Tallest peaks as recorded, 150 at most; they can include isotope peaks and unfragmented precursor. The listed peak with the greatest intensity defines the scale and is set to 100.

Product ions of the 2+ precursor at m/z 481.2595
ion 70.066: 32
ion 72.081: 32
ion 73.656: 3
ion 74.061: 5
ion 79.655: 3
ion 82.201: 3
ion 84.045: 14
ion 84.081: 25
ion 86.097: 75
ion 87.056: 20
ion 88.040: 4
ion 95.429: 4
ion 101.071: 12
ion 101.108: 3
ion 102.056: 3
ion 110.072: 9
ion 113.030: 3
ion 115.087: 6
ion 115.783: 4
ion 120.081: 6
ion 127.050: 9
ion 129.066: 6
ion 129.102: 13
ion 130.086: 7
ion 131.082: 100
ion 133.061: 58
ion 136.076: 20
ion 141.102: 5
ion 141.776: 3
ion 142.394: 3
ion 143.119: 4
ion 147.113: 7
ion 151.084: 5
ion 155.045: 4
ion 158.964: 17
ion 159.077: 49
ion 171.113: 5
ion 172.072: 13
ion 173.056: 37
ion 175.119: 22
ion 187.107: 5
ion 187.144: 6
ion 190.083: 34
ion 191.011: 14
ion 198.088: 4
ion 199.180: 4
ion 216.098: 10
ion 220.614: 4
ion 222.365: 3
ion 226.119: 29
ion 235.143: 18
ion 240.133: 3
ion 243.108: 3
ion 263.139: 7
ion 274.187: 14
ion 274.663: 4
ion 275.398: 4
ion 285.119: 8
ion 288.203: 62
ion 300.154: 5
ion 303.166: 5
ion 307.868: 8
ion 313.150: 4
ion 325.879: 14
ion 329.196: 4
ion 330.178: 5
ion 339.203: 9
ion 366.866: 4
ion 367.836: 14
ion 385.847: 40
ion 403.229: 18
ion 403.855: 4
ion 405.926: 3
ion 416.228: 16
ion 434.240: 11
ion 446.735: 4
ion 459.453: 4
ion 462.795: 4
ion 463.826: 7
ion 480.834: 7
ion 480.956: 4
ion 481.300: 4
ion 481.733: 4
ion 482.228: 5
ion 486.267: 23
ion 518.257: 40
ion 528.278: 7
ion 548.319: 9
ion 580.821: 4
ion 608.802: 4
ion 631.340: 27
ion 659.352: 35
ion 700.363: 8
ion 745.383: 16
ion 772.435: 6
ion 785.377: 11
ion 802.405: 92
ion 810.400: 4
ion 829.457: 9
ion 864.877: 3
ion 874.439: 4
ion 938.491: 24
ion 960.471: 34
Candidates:
- KFASPQLGN (highly likely, 95%)
Mods: none
Formula: C43H68N12O13
Monoisotopic mass: 960.5029 Da
Explained intensity: 30%
Cleavages seen: 4 of 8
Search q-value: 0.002
From protein: ABC uptake transporter, substrate-binding protein (NVIE_024150, A0A060HND3)
Termini: one end was not made by the enzyme
Order not shown by the fragments: K1-S4, P5-Q6
Labelled peaks: 133.061 y1, 190.083 y2, 303.166 y3, 528.278 y5, 434.240 b4, 659.352 b6, 330.178 b6^2+, 772.435 b7, 829.457 b8, 172.072 y2-H2O, 173.056 y2-NH3, 329.196 b3-H2O, 416.228 b4-H2O, 101.108 a1, 313.150 int(SPQ), 339.203 int(PQL), 70.066 imm P, 84.045 imm Q-NH3, 84.081 imm K-NH3, 86.097 imm L/I, 87.056 imm N, 101.071 imm Q, 120.081 imm F

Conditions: The sample material stems from Nitrososphaera viennensis EN76. The study characterises the membrane protein complexes of the ammonia-oxidizing archaeon Nitrososphaera viennensis to determine the subunit composition of the ammonia monooxygenase (AMO) complex. Membrane proteins from bioreactor-grown cells were separated by blue native PAGE, and gel bands were analysed by proteomics. The main AMO band was further resolved by SDS-Tricine-PAGE, and an AmoC band was digested with trypsin, chymotrypsin or GluC to distinguish AmoC homologs. The sample: strain: EN76; material: membrane fraction; medium: freshwater medium with ammonium chloride and pyruvate; setting: continuous bioreactor culture; extract: n-dodecyl-beta-D-maltoside solubilised membrane proteins, gel bands. The peptides result from digestion with trypsin. These spectra were measured on Q Exactive HF. Where isotope peaks gave a fragment's charge, it was converted to its singly charged m/z.